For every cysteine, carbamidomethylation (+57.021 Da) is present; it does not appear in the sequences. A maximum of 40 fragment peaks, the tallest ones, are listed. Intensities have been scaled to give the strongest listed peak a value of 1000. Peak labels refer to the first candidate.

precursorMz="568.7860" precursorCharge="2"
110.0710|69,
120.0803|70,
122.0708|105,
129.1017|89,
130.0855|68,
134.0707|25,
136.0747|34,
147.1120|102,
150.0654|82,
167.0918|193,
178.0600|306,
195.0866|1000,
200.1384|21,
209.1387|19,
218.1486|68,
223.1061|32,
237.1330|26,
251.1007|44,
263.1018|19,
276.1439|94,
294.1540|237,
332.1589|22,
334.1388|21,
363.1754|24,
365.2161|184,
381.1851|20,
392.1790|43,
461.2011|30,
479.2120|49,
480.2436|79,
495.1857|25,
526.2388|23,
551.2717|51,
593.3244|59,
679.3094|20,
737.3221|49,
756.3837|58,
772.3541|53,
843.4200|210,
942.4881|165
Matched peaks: y1 = 147.1120, y2 = 218.1486, y3 = 365.2161, y4 = 480.2436, y5 = 593.3244, y6 = 756.3837, y7 = 843.4200, y8 = 942.4881, b2 = 195.0866, b3 = 294.1540, b4 = 381.1851, b7 = 772.3541, y1-H2O = 129.1017, y1-NH3 = 130.0855, y2-H2O = 200.1384, b3-H2O = 276.1439, b4-H2O = 363.1754, b5-H2O = 526.2388, a2 = 167.0918, internal HV-CO = 209.1387, internal SY-CO = 223.1061, internal HV = 237.1330, internal SY = 251.1007, internal DF = 263.1018, internal DFA = 334.1388, internal YLD = 392.1790, internal SYLD = 479.2120, imm H = 110.0710, imm F = 120.0803, imm Y = 136.0747
Suggested sequence: GHVSYLDFAK [99%]
Mods: none | Molecular formula: C53H77N13O15 | Calculated mass: 1135.5662 Da | Precursor mass error: -7.7 ppm | Bonds covered: 8 of 9 | Protein: Heparan sulfate 2-O-sulfotransferase 1 (HS2ST1, Q7LGA3) | Observed mass: 1135.557 Da

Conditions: The sample is from Homo sapiens. Ions fragmented via HCD.